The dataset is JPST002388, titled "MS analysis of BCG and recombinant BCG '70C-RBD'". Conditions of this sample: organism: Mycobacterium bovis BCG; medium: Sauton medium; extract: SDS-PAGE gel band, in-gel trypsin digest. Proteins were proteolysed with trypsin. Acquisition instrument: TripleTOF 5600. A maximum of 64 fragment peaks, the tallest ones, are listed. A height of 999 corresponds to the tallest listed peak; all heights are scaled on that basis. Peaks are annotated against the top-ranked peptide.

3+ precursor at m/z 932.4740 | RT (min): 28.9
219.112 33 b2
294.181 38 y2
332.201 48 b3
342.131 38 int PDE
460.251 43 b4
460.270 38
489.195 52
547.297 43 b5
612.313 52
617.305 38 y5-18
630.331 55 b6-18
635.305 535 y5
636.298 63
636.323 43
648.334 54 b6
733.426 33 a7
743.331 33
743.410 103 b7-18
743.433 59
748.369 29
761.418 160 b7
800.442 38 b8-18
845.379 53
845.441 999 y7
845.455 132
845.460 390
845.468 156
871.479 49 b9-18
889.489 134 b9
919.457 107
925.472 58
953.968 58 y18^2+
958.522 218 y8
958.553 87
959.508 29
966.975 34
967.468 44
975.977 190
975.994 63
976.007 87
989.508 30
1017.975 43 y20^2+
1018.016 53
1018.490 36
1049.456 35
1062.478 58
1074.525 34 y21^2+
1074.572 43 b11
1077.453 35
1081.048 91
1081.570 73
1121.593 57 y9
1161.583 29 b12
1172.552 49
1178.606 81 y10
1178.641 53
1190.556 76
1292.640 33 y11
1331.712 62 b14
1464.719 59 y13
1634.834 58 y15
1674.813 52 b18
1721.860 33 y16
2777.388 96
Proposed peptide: AFLQSTIGAGQSGLGDNGYIPIPDEFK
Match confidence: 0.99
Alternatives: none
Modifications: none; Elemental formula: C126H191N31O41; Precursor error: +6.7 ppm; Stretches of unproven order: A1-F2, G8-A9, G10-Q11, G13-L14, G15-D16, P21-I22, P23-E25, F26-K27